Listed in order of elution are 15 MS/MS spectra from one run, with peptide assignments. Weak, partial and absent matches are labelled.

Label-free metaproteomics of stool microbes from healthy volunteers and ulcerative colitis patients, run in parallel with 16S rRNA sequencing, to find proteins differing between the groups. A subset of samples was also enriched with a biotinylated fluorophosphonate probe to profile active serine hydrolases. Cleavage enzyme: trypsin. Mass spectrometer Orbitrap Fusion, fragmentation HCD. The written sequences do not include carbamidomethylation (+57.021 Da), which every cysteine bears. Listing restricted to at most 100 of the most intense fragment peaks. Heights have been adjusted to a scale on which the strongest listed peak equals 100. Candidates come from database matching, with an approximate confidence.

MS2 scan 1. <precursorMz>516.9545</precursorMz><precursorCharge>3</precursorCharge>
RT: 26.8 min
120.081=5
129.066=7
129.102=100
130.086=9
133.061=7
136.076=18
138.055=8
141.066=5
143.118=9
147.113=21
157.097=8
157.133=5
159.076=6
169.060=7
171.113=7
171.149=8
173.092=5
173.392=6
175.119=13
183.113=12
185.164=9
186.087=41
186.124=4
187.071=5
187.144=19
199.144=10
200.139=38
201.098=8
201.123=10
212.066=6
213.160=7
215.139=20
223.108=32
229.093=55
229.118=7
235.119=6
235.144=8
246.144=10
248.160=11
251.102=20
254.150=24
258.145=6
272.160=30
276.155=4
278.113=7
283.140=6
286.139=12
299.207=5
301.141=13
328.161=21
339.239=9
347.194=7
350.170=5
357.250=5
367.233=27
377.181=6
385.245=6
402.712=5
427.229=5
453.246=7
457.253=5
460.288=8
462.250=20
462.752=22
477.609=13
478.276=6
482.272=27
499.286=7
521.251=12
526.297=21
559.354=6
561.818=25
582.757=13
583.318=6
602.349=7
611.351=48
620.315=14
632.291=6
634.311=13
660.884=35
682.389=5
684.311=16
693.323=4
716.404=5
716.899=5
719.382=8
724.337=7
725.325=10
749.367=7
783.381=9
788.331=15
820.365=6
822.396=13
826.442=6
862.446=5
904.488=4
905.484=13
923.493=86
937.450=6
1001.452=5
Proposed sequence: [Carbamyl]-GQVVAKPGSVTPHTK, probability 75%
Assignments: 129.102 is y_1-H2O; 923.493 is y_9; 229.093 is b_2; 611.351 is y_12(2+); 660.884 is y_13(2+); 482.272 is y_4; 561.818 is y_11(2+); 462.752 is y_9(2+) isotope; 526.297 is y_10(2+); 147.113 is y_1; 328.161 is b_3; 462.250 is y_9(2+); 905.484 is y_9-H2O; 248.160 is y_2; 130.086 is y_1-NH3; 201.098 is a_2; 453.246 is y_9-H2O(2+); 602.349 is y_12-H2O(2+); 583.318 is y_5; 212.066 is b_2-NH3; 826.442 is y_8; 716.404 is y_14-NH3(2+); 299.207 is int(VAK); 682.389 is y_6; 427.229 is b_4

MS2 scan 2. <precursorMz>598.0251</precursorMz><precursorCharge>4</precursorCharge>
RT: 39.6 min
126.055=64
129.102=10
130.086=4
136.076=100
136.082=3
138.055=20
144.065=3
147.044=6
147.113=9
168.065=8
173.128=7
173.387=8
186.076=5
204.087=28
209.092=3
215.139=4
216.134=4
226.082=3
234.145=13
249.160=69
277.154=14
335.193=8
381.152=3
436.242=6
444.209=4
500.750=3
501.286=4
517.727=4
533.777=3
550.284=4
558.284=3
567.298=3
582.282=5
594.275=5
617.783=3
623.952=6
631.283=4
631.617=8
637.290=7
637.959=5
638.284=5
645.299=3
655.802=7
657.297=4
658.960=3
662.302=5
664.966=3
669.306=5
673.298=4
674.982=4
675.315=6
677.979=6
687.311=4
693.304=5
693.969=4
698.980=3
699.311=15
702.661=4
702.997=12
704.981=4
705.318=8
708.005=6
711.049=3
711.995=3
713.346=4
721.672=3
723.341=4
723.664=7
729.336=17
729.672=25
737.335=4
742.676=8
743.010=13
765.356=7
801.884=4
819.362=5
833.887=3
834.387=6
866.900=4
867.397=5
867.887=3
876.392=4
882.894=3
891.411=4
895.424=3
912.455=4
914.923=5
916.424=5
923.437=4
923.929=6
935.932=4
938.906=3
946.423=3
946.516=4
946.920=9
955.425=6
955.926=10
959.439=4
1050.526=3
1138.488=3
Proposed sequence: unidentified

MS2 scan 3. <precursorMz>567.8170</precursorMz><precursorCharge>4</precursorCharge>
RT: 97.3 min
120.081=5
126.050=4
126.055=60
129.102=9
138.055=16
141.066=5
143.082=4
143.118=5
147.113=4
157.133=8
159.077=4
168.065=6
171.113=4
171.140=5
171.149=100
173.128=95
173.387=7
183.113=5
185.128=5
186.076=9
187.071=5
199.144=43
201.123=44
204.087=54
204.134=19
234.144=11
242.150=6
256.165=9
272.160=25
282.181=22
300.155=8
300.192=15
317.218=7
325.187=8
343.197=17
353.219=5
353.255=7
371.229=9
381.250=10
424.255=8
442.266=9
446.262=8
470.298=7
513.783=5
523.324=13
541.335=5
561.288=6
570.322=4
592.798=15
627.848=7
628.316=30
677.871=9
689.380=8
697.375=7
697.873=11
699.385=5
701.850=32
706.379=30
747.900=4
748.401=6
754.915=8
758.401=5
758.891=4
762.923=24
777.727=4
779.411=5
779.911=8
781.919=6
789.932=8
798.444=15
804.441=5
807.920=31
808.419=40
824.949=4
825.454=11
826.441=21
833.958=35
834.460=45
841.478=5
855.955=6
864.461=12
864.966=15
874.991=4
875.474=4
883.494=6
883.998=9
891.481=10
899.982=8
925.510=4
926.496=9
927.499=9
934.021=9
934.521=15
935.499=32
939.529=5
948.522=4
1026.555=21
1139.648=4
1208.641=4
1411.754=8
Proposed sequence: VVTVAALGTN[HexNAc]ISIHKDEIGK, probability 70%; else VVTVAALGT[HexNAc]NISIHKDEIGK, probability 20%
Assignments for the leading candidate: 171.149 is a_2; 199.144 is b_2; 808.419 is y_13(2+) isotope; 935.499 is y_16(2+); 807.920 is y_13(2+); 272.160 is int(TVA); 282.181 is b_3-H2O; 826.441 is y_7; 1026.555 is y_9; 204.134 is y_2; 343.197 is int(TVAA); 864.966 is y_14(2+) isotope; 300.192 is b_3; 523.324 is b_6-H2O; 864.461 is y_14(2+); 381.250 is b_4-H2O; 129.102 is y_1-H2O; 256.165 is int(AAL); 371.229 is int(VTVA); 926.496 is y_16-H2O(2+); 779.911 is y_12(2+) isotope; 899.982 is y_15(2+); 689.380 is y_6; 446.262 is y_4; 300.155 is int(EIG); 317.218 is y_3; 470.298 is b_5; 561.288 is y_5; 242.150 is int(VAA); 781.919 is b_14-NH3(2+); 855.955 is y_14-NH3(2+); 939.529 is y_8; 779.411 is y_12(2+); 513.783 is y_9(2+); 541.335 is b_6; 147.113 is y_1; 570.322 is y_10(2+); 1139.648 is y_10

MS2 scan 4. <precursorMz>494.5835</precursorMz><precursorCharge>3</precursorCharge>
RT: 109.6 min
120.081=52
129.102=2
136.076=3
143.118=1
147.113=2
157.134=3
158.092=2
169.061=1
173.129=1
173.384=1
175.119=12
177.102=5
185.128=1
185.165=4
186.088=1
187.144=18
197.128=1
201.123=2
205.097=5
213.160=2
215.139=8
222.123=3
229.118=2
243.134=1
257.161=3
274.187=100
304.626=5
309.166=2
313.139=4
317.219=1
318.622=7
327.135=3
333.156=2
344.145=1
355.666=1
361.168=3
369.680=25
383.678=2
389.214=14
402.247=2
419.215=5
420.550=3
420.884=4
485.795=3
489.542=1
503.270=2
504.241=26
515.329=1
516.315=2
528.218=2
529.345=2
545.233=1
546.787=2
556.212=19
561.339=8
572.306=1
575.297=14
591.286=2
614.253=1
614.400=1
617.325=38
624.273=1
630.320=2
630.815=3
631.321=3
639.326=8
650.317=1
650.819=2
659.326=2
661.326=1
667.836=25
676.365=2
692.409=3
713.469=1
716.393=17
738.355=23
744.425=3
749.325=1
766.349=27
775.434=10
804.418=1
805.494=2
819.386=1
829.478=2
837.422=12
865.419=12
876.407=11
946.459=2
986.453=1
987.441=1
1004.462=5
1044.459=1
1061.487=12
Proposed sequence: no confident match

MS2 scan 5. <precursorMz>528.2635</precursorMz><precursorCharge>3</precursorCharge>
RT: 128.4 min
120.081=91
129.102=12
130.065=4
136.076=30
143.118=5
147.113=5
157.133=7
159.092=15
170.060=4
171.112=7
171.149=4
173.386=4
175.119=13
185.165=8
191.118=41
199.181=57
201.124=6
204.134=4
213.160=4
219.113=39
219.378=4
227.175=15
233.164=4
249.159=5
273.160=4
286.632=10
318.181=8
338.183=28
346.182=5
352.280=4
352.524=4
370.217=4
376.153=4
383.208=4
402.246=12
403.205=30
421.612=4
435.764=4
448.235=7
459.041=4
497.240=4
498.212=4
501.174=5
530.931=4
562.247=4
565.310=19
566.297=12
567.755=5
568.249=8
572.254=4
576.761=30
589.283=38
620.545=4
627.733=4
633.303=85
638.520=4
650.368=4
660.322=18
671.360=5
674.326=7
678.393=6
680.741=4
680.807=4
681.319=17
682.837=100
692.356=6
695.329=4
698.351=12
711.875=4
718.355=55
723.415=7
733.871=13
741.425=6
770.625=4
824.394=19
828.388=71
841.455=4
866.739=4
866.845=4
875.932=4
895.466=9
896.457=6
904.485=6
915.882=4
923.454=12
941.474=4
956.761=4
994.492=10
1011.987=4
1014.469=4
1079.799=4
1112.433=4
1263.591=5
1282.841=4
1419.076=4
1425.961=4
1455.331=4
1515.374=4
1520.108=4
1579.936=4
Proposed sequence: FAVLQENVAWGNGR and a sodium ion in place of a proton (+21.982 Da), position not fixed by the fragments, probability 90%
Assignments: 682.837 is y_12(2+); 120.081 is immonium F; 633.303 is y_11(2+); 718.355 is y_13(2+); 191.118 is a_2; 219.113 is b_2; 589.283 is y_5; 403.205 is y_4; 576.761 is y_10(2+); 824.394 is b_7; 660.322 is y_6; 159.092 is immonium W; 175.119 is y_1; 923.454 is b_8; 286.632 is y_5-NH3(2+); 994.492 is b_9; 895.466 is a_8; 568.249 is y_10-NH3(2+); 318.181 is b_3; 185.165 is int(VL-CO); 674.326 is y_12-NH3(2+); 171.112 is int(AV); 143.118 is int(AV-CO); 346.182 is y_3; 567.755 is y_10-H2O(2+); 213.160 is int(VL); 572.254 is y_5-NH3

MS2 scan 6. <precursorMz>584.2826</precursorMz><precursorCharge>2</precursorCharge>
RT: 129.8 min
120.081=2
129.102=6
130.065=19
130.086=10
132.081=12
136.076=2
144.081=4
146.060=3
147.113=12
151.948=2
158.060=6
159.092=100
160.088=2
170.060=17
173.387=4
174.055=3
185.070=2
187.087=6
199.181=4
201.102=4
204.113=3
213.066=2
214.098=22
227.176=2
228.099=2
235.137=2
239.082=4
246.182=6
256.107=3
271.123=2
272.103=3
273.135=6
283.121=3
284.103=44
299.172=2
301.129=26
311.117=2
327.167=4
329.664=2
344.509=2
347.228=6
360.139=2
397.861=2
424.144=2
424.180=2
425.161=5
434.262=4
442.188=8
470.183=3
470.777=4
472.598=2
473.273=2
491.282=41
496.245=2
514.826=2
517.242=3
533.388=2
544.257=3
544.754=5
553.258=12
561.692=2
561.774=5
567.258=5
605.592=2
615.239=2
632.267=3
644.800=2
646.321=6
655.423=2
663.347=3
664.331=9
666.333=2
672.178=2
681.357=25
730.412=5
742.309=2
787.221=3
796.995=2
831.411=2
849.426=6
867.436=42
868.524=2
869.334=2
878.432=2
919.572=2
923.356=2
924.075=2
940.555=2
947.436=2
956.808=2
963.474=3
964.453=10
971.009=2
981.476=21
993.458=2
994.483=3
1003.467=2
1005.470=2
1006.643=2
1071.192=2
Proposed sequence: WNWW[Trp->Kynurenin]GSTVK, probability 90%
Explained intensity: 58%; Backbone bonds with an ion: 8 of 8
Assignments: 159.092 is immonium W; 284.103 is b_2-NH3; 867.436 is y_7; 491.282 is y_5; 301.129 is b_2; 681.357 is y_6; 981.476 is y_8; 147.113 is y_1; 964.453 is y_8-NH3; 130.086 is y_1-NH3; 664.331 is y_6-NH3; 849.426 is y_7-H2O; 129.102 is y_1-H2O; 347.228 is y_3; 273.135 is a_2; 246.182 is y_2; 434.262 is y_4; 963.474 is y_8-H2O; 283.121 is b_2-H2O; 663.347 is y_6-H2O; 470.183 is b_3-NH3; 473.273 is y_5-H2O

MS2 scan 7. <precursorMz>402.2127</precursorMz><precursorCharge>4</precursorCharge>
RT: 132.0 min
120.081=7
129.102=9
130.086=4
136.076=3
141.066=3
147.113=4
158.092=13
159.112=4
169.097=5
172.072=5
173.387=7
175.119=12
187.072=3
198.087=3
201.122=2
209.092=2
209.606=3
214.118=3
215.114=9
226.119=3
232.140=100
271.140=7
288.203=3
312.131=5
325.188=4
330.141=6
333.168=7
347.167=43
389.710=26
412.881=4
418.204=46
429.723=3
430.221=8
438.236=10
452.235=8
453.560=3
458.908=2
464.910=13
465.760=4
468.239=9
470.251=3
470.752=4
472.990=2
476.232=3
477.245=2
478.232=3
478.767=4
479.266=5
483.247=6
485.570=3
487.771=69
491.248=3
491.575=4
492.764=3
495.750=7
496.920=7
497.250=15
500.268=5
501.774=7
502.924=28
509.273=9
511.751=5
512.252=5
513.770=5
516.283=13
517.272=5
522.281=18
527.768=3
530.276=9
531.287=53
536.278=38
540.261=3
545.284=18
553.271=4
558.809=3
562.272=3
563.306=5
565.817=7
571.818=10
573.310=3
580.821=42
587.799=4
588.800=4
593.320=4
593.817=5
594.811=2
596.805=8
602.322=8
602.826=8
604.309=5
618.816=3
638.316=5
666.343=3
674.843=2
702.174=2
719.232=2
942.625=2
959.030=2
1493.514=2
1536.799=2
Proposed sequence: no peptide assigned

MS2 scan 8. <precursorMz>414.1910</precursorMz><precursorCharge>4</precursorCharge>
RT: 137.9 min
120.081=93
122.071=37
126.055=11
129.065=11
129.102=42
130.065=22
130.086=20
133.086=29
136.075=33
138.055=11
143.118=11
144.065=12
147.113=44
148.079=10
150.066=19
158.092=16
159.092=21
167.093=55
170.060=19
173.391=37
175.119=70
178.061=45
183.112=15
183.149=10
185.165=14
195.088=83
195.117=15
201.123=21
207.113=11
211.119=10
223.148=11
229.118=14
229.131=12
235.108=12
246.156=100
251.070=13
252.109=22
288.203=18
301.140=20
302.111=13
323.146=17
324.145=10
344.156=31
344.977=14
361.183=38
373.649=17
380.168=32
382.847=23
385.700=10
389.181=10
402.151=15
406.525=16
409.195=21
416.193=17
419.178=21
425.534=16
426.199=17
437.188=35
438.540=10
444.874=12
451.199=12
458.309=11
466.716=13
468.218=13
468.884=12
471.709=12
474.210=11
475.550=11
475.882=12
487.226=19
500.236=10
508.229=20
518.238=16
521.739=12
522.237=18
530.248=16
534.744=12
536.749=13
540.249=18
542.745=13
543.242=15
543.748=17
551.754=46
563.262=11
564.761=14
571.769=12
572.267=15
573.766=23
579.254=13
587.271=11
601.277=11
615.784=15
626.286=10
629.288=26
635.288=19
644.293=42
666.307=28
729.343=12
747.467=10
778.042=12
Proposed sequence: unassigned

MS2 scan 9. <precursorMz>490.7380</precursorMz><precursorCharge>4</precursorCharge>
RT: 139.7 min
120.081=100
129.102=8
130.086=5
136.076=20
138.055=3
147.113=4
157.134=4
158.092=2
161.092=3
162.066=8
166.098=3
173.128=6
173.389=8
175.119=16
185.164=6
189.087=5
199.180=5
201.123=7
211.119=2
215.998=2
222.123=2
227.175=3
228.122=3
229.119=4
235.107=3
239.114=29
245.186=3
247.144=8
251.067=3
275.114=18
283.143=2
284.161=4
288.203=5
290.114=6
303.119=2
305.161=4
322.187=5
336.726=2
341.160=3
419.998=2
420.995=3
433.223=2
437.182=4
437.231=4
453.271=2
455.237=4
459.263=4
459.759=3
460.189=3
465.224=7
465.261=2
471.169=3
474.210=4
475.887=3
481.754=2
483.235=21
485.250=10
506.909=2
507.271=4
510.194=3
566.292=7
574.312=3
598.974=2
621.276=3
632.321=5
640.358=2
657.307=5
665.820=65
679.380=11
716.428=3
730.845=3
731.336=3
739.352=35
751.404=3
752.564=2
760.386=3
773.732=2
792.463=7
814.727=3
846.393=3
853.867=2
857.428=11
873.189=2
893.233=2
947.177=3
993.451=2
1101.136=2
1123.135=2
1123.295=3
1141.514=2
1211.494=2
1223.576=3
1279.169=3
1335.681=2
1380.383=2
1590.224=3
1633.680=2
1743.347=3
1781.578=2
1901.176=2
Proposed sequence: HTPFFN[Ammonia-loss]GYRPQFYFR, probability 70%
Assignments: 120.081 is immonium F; 665.820 is y_10(2+); 739.352 is y_11(2+); 239.114 is b_2; 483.235 is b_4; 136.076 is immonium Y; 175.119 is y_1; 857.428 is y_6; 485.250 is y_3; 465.224 is b_4-H2O; 322.187 is y_2; 632.321 is y_4; 657.307 is y_10-NH3(2+); 507.271 is y_7(2+); 455.237 is a_4; 305.161 is y_2-NH3; 474.210 is b_8(2+); 730.845 is y_11-NH3(2+); 760.386 is y_5; 158.092 is y_1-NH3; 211.119 is a_2

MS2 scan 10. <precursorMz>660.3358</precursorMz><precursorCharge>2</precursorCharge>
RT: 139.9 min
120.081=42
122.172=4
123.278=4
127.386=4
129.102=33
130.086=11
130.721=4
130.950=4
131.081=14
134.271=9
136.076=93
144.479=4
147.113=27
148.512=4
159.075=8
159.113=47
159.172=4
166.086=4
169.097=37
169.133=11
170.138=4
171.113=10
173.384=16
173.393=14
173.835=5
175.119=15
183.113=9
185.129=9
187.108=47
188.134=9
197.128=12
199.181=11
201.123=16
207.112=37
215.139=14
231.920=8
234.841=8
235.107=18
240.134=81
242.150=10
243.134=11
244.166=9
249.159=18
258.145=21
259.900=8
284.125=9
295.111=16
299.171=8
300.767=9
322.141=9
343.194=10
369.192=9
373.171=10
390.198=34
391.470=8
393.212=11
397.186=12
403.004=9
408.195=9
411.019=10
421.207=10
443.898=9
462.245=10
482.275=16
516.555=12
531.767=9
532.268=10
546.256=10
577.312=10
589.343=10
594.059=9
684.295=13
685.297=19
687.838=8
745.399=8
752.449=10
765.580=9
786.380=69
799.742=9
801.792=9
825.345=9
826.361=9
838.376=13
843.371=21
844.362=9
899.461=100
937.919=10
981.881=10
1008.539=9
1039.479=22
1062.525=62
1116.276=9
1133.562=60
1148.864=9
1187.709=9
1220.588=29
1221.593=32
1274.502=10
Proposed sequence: VSAYID[Dehydrated]WINEK, probability 90%
Explained intensity: 56%; Backbone bonds with an ion: 7 of 10
Assignments: 899.461 is y_7; 136.076 is immonium Y; 240.134 is b_3-H2O; 786.380 is y_6; 1062.525 is y_8; 1133.562 is y_9; 187.108 is b_2; 159.113 is a_2; 207.112 is int(AY-CO); 169.097 is b_2-H2O; 390.198 is y_3; 129.102 is y_1-H2O; 1221.593 is y_10 isotope; 1220.588 is y_10; 147.113 is y_1; 258.145 is b_3; 235.107 is int(AY); 131.081 is int(SA-CO); 397.186 is int(ID[Dehydrated]W); 130.086 is y_1-NH3; 393.212 is a_4; 532.268 is y_8(2+) isotope; 421.207 is b_4; 373.171 is y_3-NH3; 322.141 is int(SAY); 531.767 is y_8(2+); 159.075 is int(SA)

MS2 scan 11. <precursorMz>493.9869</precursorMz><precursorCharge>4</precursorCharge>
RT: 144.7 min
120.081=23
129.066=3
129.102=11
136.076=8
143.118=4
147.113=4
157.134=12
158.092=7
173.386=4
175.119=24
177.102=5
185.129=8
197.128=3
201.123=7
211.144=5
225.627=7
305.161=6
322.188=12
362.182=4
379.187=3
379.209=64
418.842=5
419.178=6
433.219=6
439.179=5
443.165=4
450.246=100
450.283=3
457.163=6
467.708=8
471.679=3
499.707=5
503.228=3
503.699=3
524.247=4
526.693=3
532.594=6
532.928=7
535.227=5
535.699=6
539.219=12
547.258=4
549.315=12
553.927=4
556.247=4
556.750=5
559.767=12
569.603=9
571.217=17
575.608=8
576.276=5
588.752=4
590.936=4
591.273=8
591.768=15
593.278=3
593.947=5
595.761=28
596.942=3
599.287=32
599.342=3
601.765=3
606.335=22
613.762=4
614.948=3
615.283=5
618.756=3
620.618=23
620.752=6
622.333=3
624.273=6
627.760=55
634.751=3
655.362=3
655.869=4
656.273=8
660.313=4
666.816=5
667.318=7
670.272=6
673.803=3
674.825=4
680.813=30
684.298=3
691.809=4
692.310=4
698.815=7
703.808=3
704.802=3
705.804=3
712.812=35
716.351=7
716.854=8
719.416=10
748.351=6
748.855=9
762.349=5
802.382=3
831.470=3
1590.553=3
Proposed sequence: unidentified

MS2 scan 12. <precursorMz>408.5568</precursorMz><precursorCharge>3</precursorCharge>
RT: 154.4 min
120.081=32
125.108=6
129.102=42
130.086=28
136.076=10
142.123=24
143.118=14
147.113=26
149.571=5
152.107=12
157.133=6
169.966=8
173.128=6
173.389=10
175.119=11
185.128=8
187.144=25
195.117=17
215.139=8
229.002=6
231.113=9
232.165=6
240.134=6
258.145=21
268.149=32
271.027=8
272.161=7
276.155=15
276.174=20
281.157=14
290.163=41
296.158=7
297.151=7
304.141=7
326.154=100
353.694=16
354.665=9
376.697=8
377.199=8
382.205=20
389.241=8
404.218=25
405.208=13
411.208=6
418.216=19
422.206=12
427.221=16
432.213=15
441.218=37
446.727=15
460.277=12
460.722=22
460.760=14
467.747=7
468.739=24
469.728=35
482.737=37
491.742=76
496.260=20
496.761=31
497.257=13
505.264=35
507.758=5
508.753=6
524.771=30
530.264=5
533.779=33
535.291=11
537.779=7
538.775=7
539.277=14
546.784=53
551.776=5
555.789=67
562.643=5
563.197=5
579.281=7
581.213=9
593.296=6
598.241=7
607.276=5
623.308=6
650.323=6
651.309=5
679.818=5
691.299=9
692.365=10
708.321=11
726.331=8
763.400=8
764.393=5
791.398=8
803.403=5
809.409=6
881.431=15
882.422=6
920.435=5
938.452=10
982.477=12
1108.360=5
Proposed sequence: LTGLLDLALEK with a calcium ion in place of two protons (+37.947 Da); the site is not settled, probability 90%
Assignments: 555.789 is y_10(2+); 546.784 is y_10-H2O(2+); 129.102 is y_1-H2O; 505.264 is y_9(2+); 130.086 is y_1-NH3; 147.113 is y_1; 187.144 is a_2; 258.145 is y_2-H2O; 496.260 is y_9-H2O(2+); 276.155 is y_2; 460.277 is y_4; 708.321 is y_6-H2O; 354.665 is y_6-H2O(2+); 389.241 is y_3; 726.331 is y_6; 215.139 is b_2; 272.161 is b_3; 467.747 is y_8-H2O(2+); 623.308 is a_6; 411.208 is y_7-H2O(2+); 651.309 is b_6; 764.393 is b_7

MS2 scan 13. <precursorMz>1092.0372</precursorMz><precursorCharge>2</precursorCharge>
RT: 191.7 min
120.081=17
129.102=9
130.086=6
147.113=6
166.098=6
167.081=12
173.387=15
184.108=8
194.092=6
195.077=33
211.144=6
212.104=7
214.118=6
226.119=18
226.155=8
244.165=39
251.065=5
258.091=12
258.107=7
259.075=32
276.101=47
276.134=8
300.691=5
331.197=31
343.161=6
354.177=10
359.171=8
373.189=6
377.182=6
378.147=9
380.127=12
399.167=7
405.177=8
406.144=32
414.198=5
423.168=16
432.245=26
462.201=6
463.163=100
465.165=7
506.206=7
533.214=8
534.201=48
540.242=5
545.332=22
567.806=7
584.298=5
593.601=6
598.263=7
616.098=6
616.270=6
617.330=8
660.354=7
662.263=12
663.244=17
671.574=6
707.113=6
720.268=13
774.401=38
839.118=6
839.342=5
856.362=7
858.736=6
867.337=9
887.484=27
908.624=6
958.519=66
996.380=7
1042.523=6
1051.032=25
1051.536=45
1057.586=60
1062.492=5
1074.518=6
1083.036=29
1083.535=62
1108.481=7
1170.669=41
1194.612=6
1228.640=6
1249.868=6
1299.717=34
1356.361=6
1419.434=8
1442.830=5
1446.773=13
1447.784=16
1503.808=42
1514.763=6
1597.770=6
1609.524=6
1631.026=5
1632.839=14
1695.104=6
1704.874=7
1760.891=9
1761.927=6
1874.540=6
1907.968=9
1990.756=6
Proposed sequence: no peptide assigned

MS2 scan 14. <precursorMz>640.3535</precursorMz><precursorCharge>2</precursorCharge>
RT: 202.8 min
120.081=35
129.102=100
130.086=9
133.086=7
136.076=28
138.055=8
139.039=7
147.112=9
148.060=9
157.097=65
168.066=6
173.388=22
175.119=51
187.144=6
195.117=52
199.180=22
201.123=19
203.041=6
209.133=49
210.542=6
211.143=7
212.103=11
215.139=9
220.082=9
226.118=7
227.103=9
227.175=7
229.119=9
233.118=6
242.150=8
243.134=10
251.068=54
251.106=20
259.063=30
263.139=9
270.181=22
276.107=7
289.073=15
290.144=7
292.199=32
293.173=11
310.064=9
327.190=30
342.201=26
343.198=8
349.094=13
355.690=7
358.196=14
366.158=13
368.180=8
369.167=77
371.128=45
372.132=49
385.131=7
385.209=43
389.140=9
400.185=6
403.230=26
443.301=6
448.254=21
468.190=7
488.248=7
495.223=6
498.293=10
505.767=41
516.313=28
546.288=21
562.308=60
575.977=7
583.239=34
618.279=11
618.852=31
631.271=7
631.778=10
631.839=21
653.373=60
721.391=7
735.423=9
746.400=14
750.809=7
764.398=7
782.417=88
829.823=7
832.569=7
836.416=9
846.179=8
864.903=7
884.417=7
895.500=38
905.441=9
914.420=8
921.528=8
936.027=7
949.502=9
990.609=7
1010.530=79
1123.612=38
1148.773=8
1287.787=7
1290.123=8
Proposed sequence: [Carbamyl]-ILDIEHLLDR, probability 90%
Explained intensity: 47%; Backbone bonds with an ion: 9 of 9
Assignments: 129.102 is a_1; 782.417 is y_6; 1010.530 is y_8; 157.097 is b_1; 653.373 is y_5; 562.308 is y_9(2+); 175.119 is y_1; 385.209 is b_3; 505.767 is y_8(2+); 895.500 is y_7; 1123.612 is y_9; 327.190 is y_5(2+); 516.313 is y_4; 342.201 is int(LDI); 403.230 is y_3; 199.180 is int(LL-CO); 270.181 is b_2; 631.839 is p-NH3(2+); 448.254 is y_7(2+); 201.123 is int(LD-CO); 498.293 is b_4; 243.134 is int(IE); 215.139 is int(IE-CO); 229.119 is int(LD); 227.175 is int(LL); 764.398 is b_6; 290.144 is y_2; 495.223 is int(DIEH)

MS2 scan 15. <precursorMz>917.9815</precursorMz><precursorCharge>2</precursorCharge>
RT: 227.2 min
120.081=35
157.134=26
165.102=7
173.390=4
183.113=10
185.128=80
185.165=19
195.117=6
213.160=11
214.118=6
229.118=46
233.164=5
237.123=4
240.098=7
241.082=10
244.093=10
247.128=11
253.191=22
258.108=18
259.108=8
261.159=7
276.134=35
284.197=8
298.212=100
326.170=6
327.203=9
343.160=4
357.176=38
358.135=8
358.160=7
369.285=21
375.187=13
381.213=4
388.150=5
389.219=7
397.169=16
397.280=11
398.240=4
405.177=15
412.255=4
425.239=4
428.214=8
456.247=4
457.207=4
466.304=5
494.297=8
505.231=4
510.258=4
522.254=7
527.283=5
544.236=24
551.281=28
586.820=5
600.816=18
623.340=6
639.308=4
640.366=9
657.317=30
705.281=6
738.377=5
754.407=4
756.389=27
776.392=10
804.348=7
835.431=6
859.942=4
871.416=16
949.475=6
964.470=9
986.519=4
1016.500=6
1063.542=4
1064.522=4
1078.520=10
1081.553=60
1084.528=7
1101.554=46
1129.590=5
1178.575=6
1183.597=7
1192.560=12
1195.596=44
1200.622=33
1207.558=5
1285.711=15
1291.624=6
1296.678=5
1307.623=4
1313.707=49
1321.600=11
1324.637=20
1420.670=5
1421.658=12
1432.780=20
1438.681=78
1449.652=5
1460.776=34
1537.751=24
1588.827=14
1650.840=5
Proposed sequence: LALVNENPLDVLFQEV with a sodium ion in place of a proton (+21.982 Da); the site is not settled, probability 90%
Assignments: 298.212 is b_3; 185.128 is b_2; 1438.681 is y_12; 1081.553 is y_9; 1313.707 is b_12; 229.118 is y_2-H2O; 1101.554 is b_10; 1195.596 is y_10; 357.176 is y_3-H2O; 120.081 is immonium F; 276.134 is int(FQ); 1460.776 is b_13; 1200.622 is b_11; 157.134 is a_2; 1537.751 is y_13; 369.285 is a_4; 1432.780 is a_13; 1324.637 is y_11; 185.165 is int(LV-CO); 258.108 is int(QE); 871.416 is y_7; 405.177 is int(FQE); 1285.711 is a_12; 1588.827 is b_14; 375.187 is y_3; 1421.658 is y_12-NH3; 247.128 is y_2; 397.280 is b_4; 213.160 is int(LV); 244.093 is int(NE); 640.366 is b_6; 327.203 is int(LVN); 284.197 is int(ALV); 494.297 is b_5-NH3; 358.135 is int(NEN); 261.159 is int(LF); 358.160 is y_3-NH3; 1084.528 is b_10-NH3; 240.098 is int(QE-H2O); 522.254 is y_4; 389.219 is int(LFQ); 1183.597 is b_11-NH3; 214.118 is int(VN); 623.340 is b_6-NH3; 1178.575 is y_10-NH3; 1296.678 is b_12-NH3; 1420.670 is y_12-H2O; 233.164 is int(LF-CO); 1650.840 is y_14; 1064.522 is y_9-NH3; 505.231 is y_4-NH3; 457.207 is int(VNEN); 1063.542 is y_9-H2O; 398.240 is int(ALVN); 1307.623 is y_11-NH3; 754.407 is b_7; 456.247 is int(LVNE); 343.160 is int(VNE)